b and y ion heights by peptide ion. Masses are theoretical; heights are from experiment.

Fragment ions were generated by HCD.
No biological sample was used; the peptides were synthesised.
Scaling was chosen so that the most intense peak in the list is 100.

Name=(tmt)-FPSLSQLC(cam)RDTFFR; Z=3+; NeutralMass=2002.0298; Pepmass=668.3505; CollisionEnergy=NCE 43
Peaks
175.119=100(y1) 322.187=13(y2) 377.239=95(b1) 421.219=3(y6++) 469.256=10(y3) 474.291=5(b2) 501.235=2(y7++) 557.777=2(y8++) 561.323=52(b3) 570.303=52(y4)
621.806=2(y9++) 659.861=2(b9++) 665.322=2(y10++) 674.407=25(b4) 685.330=16(y5) 717.374=10(b10++) 721.864=3(y11++) 761.440=13(b5) 765.380=5(y12++) 767.898=6(b11++)
813.906=25(y13++) 841.432=2(y6) 889.498=8(b6) 914.966=4(b13++)

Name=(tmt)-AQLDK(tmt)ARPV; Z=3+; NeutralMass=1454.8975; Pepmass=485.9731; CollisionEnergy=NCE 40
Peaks
215.139=100(y2) 301.207=33(b1) 371.240=4(y3) 400.271=95(y5++) 429.266=52(b2) 442.277=11(y4) 457.785=10(y6++) 507.821=54(b5++) 514.327=10(y7++) 542.350=17(b3)
543.340=44(b6++) 578.356=23(y8++) 657.377=73(b4) 914.562=5(y6)

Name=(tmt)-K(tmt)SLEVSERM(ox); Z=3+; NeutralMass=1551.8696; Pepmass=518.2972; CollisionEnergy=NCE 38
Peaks
166.053=17(y1) 294.218=20(b1++) 322.154=7(y2) 337.734=21(b2++) 394.276=25(b3++) 458.797=100(b4++) 508.331=57(b5++) 538.229=4(y4) 551.847=58(b6++) 587.428=2(b1)
616.369=85(b7++) 637.297=6(y5) 766.340=4(y6) 879.424=2(y7) 916.587=5(b4) 966.456=2(y8)

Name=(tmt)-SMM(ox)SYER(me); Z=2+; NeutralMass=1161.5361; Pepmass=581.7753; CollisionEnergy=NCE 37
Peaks
189.135=100(y1) 317.202=21(b1) 318.177=4(y2) 448.243=15(b2) 481.241=12(y3) 568.273=13(y4) 595.278=7(b3) 682.310=22(b4) 845.373=7(b5) 846.348=2(y6)
974.416=6(b6)

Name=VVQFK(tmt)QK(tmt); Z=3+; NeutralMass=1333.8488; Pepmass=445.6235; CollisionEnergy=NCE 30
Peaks
199.144=14(b2) 327.203=6(b3) 376.276=39(y1) 431.300=33(y3++) 504.334=24(y2) 504.834=75(y4++) 568.863=100(y5++) 618.397=11(y6++)

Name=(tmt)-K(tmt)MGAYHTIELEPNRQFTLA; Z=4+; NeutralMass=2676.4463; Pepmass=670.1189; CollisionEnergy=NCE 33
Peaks
203.139=16(y2) 382.888=16(b6+++) 416.571=54(b7+++) 423.767=9(b4++) 454.265=10(b8+++) 497.279=100(b9+++) 505.299=43(b5++) 534.974=18(b10+++) 573.828=44(b6++) 577.988=27(b11+++)
624.352=24(b7++) 680.894=14(b8++) 700.387=14(b14+++) 745.416=33(b9++) 792.096=22(b16+++) 825.779=25(b17+++) 866.479=16(b11++) 946.510=57(y8) 1075.553=14(y9)

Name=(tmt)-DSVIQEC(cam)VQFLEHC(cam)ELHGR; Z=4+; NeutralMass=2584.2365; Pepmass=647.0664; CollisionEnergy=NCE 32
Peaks
175.119=7(y1) 232.140=9(y2) 369.199=7(y3) 432.229=14(b2) 454.711=11(y7++) 482.283=6(y4) 519.233=7(y8++) 531.298=100(b3) 575.775=9(y9++) 611.326=4(y5)
644.382=60(b4) 649.309=26(y10++) 713.338=23(y11++) 762.872=23(y12++) 772.440=18(b5) 842.888=31(y13++) 901.483=11(b6) 907.409=35(y14++) 908.416=24(y7) 971.438=12(y15++)
1037.458=13(y8) 1061.513=4(b7) 1150.542=8(y9) 1297.611=8(y10) 1425.669=3(y11)

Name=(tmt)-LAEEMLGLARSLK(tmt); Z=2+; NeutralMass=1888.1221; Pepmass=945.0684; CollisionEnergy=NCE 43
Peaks
343.254=100(b1) 376.276=63(y1) 414.291=58(b2) 489.360=18(y2) 543.334=44(b3) 543.863=3(y8++) 576.392=45(y3) 609.384=9(y9++) 657.376=11(b10++) 672.377=71(b4)
673.905=4(y10++) 700.892=5(b11++) 803.417=38(b5) 916.501=18(b6) 973.523=19(b7) 973.636=11(y7) 1086.720=7(y8) 1157.644=8(b9) 1217.760=14(y9) 1313.745=3(b10)
1346.803=10(y10) 1475.845=4(y11) 1546.882=12(y12)